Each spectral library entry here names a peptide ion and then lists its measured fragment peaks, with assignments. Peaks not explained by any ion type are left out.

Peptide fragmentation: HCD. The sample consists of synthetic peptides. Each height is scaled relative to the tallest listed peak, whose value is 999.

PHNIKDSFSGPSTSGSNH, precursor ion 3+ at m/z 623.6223
110.071[457] <immonium H>
120.081[302] <immonium F>
127.086[91] <int(GP-CO)>
155.082[98] <int(GP)>
156.077[562] <y1>
185.091[94] <int(PS)>
207.123[125] <a2>
235.119[999] <b2>
252.109[121] <y2-H2O>
270.119[152] <y2>
349.162[244] <b3>
384.666[96] <y8-H2O++>
385.159[96] <y8-NH3++>
393.672[741] <y8++>
414.174[319] <y4>
422.182[152] <y9++>
462.245[275] <b4>
484.180[93] <y5-NH3>
501.205[597] <y5>
533.258[117] <b10-H2O++>
542.266[146] <b10++>
591.271[389] <y17+++>
602.252[599] <y6>
617.620[206] <precursor-H2O+++>
617.951[357] <precursor-NH3+++>
625.305[128] <b12-H2O++>
671.279[92] <y7-H2O>
672.262[89] <y7-NH3>
689.283[630] <y7>
704.310[121] <y14++>
705.366[123] <b6>
760.851[89] <y15++>
761.355[102] <y15++ M+1>
769.316[108] <y8-NH3>
786.338[659] <y8>
792.394[136] <b7>
809.356[167] <y16-NH3++>
817.875[311] <y16++>
843.358[541] <y9>
930.391[499] <y10>
939.471[109] <b8>
1026.501[175] <b9>
1083.520[239] <b10>
1164.493[89] <y12>
Certainty: high